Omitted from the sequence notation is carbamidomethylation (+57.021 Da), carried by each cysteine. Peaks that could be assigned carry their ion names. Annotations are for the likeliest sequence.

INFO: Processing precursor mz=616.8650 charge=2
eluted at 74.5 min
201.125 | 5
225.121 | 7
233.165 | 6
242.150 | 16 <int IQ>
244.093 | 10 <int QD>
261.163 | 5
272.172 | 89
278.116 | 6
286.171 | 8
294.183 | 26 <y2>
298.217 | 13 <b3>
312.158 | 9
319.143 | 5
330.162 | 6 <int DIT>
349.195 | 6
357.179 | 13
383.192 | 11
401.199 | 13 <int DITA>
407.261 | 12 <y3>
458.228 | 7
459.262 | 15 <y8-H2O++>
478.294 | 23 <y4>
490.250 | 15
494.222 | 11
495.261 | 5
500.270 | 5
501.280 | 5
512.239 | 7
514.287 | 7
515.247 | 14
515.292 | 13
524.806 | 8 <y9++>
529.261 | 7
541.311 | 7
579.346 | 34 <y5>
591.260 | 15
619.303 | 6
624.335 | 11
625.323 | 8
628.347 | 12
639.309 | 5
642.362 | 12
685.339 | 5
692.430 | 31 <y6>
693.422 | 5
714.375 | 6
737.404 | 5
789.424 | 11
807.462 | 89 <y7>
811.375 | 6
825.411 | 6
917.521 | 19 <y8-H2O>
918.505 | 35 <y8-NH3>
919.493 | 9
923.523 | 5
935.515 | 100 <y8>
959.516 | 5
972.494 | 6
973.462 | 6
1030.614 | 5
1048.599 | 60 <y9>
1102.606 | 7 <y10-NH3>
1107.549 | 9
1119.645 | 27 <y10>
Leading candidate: IAIQDITALFK
Chance of being right: 99%
PTMs: none
Precursor error: -1.8 ppm
Matched intensity: 55%
Bonds covered: 9 of 10
Precursor neutral mass: 1231.715 Da
Order not fixed by the main ion series: F10-K11

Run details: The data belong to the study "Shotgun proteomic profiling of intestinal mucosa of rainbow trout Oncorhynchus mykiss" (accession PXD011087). Biological source: Oncorhynchus mykiss. Sample details: material: posterior intestinal mucosa; treatment: mock exposure (sterile tryptic soya broth); time: 3 days post exposure; extract: FASP tryptic digest. The digest was prepared with trypsin. Instrument used: TripleTOF 5600.